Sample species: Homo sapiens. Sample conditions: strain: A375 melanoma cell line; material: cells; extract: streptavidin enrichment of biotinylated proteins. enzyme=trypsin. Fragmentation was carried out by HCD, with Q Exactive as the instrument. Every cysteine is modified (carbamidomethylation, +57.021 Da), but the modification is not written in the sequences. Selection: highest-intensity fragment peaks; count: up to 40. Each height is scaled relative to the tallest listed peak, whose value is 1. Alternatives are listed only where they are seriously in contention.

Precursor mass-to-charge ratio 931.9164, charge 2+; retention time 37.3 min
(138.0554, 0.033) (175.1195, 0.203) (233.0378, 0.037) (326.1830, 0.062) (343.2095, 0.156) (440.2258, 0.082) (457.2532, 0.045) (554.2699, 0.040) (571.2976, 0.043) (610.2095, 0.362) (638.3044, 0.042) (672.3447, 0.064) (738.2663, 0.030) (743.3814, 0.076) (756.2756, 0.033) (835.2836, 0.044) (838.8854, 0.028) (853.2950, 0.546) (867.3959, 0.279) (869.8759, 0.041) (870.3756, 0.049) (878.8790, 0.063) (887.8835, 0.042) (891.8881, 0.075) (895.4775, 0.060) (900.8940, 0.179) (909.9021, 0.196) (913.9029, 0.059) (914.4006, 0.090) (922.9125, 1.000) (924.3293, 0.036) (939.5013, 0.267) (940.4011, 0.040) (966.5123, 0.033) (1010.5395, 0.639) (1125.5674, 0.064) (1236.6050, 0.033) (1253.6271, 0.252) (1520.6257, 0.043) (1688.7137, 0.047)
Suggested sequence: no peptide assigned
Observed mass: 1861.818 Da